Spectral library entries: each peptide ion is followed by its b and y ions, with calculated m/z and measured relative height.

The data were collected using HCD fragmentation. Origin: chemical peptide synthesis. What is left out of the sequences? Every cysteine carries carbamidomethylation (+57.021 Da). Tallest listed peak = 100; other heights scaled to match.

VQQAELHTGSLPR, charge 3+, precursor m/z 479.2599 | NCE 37
175.12 11 y1
228.13 21 b2
272.17 21 y2
356.19 2 b3
384.21 24 y7++
385.26 5 y3
440.75 7 y8++
472.29 8 y4
505.27 5 y9++
529.31 58 y5
540.79 8 y10++
604.82 1 y11++
630.36 100 y6
767.42 54 y7
880.50 19 y8
1009.54 12 y9
1080.58 8 y10

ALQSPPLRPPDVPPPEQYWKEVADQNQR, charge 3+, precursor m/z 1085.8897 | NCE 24
175.12 11 y1
313.19 15 b3
400.22 10 b4
545.28 45 y4
636.36 11 b12++
637.32 15 y10++
660.31 14 y5
684.89 21 b13++
718.85 8 y11++
731.34 21 y6
782.88 14 y12++
830.41 14 y7
863.51 15 b8
944.45 28 y15++
959.45 38 y8
992.02 8 b18++
992.98 100 y16++
1042.51 48 y17++
1085.06 6 b19++
1087.55 17 y9
1172.64 27 b11
1197.08 15 y20++
1213.63 11 b21++
1263.16 9 b22++
1271.71 72 b12
1273.63 7 y10
1275.13 7 y21++
1298.68 7 b23++
1356.20 21 b24++
1368.76 6 b13
1420.22 9 b25++
1428.72 26 y24++
1472.24 23 y25++
1691.91 5 b16
1790.85 7 y14
1887.90 7 y15

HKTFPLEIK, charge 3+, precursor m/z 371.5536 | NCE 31
147.11 86 y1
184.11 1 b3++
257.64 5 b4++
260.20 100 y2
266.16 45 b2
300.19 51 y5++
306.17 21 b5++
362.71 5 b6++
367.21 19 b3
389.24 32 y3
427.23 4 b7++
502.32 70 y4
514.28 20 b4
599.38 63 y5
724.41 2 b6
853.46 4 b7

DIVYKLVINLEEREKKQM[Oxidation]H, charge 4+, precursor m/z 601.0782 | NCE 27
156.08 32 y1
229.12 36 b2
328.19 9 b3
524.27 6 y12+++
557.29 3 y13+++
559.27 3 y4
572.32 6 b14+++
615.80 6 y9++
637.69 7 y15+++
672.34 6 y10++
692.04 48 y16+++
725.06 100 y17+++
729.36 22 y11++
785.90 16 y12++
831.50 6 b7
835.44 9 y13++
891.98 11 y14++
956.03 7 y15++

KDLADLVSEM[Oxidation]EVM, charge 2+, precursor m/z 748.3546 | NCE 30
150.06 26 y1
244.13 7 b2
249.13 25 y2
357.21 8 b3
378.17 2 y3
378.22 2 b7++
421.73 1 b8++
428.25 12 b4
486.26 5 b9++
525.20 4 y4
543.28 24 b5
559.77 16 b10++
624.29 17 b11++
654.25 1 y5
656.36 29 b6
673.83 1 b12++
741.28 3 y6
755.43 100 b7
840.35 2 y7
842.46 14 b8
971.50 27 b9
1118.54 17 b10
1247.58 46 b11
1346.65 4 b12

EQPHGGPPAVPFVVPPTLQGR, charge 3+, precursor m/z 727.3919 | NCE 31
336.20 3 y6++
384.72 30 y7++
436.21 3 b9++
485.74 5 b10++
534.27 8 b11++
606.26 4 b6
607.80 4 b12++
657.34 7 b13++
671.38 12 y6
768.44 100 y7
867.50 17 y8
871.41 15 b9
966.57 6 y9
970.47 37 b10
1113.64 6 y10
1210.69 11 y11
1214.60 5 b12
1313.66 3 b13
1412.73 4 b14

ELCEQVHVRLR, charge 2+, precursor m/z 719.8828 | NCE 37
175.12 100 y1
243.13 18 b2
288.20 38 y2
340.72 12 y5++
390.25 10 y6++
403.16 29 b3
444.30 9 y3
454.28 53 y7++
518.80 11 y8++
532.21 9 b4
543.37 10 y4
576.28 4 b9++
598.82 39 y9++
655.36 43 y10++
660.27 8 b5
680.43 23 y5
759.33 13 b6
779.50 11 y6
896.39 15 b7
907.56 8 y7
1036.60 7 y8
1151.56 15 b9
1196.63 8 y9
1264.65 12 b10

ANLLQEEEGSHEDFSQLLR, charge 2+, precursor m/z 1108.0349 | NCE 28
175.12 40 y1
186.09 27 b2
299.17 100 b3
412.26 29 b4
616.38 28 y5
763.45 27 y6
838.38 26 y14++
902.41 38 y15++
958.95 80 y16++
1015.49 34 y17++
1144.57 61 y9
1231.61 30 y10
1288.63 69 y11
1417.67 39 y12

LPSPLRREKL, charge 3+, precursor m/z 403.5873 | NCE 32
132.10 1 y1
211.14 1 b2
260.20 1 y2
456.29 18 y7++
499.81 34 y8++
539.33 8 b9++
545.34 1 y4
548.34 100 y9++
911.58 1 y7

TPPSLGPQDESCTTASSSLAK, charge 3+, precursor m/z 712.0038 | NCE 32
147.11 47 y1
199.11 100 b2
218.15 35 y2
418.27 21 y4
496.28 52 b5
553.30 68 b6
556.77 24 y11++
592.33 60 y6
663.37 78 y7
764.41 58 y8
778.41 37 b8
865.46 42 y9
893.44 49 b9
1022.48 54 b10
1025.49 34 y10
1109.51 24 b11

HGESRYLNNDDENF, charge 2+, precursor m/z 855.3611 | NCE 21
166.09 1 y1
195.09 10 b2
280.13 9 y2
324.13 9 b3
409.17 8 y3
411.16 1 b4
524.20 6 y4
536.25 2 b9++
567.26 5 b5
593.77 15 b10++
639.23 1 y5
651.28 42 b11++
715.80 45 b12++
730.33 4 b6
753.27 5 y6
772.82 100 b13++
786.83 11 y13++
843.41 18 b7
867.31 9 y7
957.45 8 b8
980.40 2 y8
1071.50 4 b9
1143.46 2 y9
1186.52 11 b10
1301.55 10 b11
1386.59 8 y11
1430.59 5 b12
1515.63 7 y12
1572.66 10 y13